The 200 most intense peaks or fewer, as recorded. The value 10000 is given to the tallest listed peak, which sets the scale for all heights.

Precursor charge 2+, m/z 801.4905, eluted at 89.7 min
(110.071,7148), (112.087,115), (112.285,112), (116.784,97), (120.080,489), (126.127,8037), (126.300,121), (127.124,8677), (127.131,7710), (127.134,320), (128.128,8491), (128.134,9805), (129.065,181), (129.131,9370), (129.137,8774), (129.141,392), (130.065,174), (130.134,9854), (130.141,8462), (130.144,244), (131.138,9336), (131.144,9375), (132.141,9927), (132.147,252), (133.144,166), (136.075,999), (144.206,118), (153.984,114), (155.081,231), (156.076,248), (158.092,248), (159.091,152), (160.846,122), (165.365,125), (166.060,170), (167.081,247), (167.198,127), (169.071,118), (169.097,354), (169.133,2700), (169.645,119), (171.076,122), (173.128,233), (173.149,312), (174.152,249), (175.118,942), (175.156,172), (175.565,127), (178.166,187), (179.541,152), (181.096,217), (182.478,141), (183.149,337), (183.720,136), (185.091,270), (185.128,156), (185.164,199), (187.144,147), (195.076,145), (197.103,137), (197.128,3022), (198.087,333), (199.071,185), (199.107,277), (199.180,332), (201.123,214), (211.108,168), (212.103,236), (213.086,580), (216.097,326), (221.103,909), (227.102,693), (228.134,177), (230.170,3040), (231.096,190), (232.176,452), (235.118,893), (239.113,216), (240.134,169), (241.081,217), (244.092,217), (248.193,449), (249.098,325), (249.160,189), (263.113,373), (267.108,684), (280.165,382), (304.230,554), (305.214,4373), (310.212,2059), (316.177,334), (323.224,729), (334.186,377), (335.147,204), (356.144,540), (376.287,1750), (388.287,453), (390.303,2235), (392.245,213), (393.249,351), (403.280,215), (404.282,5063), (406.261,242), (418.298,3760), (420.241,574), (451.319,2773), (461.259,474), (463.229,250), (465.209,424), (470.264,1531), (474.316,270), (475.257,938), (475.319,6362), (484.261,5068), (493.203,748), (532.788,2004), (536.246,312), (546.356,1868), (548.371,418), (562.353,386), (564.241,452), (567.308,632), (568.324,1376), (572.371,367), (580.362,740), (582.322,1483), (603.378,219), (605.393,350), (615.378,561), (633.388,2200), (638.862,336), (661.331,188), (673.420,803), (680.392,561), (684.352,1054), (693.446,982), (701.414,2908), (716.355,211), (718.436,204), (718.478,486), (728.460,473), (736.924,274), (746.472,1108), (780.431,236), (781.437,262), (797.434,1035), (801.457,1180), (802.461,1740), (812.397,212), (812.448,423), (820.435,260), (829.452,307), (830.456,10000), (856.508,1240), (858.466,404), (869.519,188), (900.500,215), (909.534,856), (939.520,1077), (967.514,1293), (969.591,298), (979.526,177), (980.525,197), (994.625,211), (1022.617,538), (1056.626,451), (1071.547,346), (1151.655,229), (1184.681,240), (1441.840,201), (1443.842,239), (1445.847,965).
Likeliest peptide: [TMTpro]-IQSIYLEK[TMTpro] - 99%
Modifications: a TMTpro tag on the N-terminus and a TMTpro tag on K8
Elemental formula: C62[13C]14H126N12[15N]4O20
Calculated mass: 1600.9685 Da
Precursor error: -1.3 ppm
Matched intensity: 59%
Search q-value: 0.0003
Protein match: U3 small nucleolar RNA-associated protein 18 homolog (Utp18, Q5SSI6)
Species: Mus musculus
Neutral mass: 1600.966 Da
Peak assignments: tag reporter = 132.14, tag reporter = 130.13, tag reporter = 128.13, tag reporter = 131.14, tag reporter = 129.13, tag reporter = 131.14, tag reporter = 129.14, tag reporter = 127.12, tag reporter = 128.13, tag reporter = 130.14, tag reporter = 126.13, tag reporter = 127.13, tag ion = 305.21, b1 = 418.30, y1 = 451.32, a1 = 390.30, b3 = 633.39, b2 = 546.36, y4 = 856.51, b4 = 746.47, imm. Y = 136.08, y3 = 693.45, b5 = 909.53, y2 = 580.36, y4-17(2+) = 420.24, b3-18 = 615.38, b6 = 1022.62, a4 = 718.48, b4-18 = 728.46, y6 = 1056.63, tag reporter = 129.14, y2-18 = 562.35, a3 = 605.39, tag reporter = 127.13, y5 = 969.59, tag reporter = 132.15, tag reporter = 130.14, y7 = 1184.68, b7 = 1151.66, a6 = 994.63, tag reporter = 133.14

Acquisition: The sample comes from Mus musculus. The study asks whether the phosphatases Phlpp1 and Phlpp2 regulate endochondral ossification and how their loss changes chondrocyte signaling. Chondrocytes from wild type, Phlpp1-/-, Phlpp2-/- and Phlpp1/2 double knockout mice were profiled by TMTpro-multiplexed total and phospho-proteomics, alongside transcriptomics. Experimental condition: material: chondrocytes; extract: total protein (unenriched); fraction: 02. The digesting enzyme was trypsin. Mass spectrometer: Orbitrap Fusion Lumos.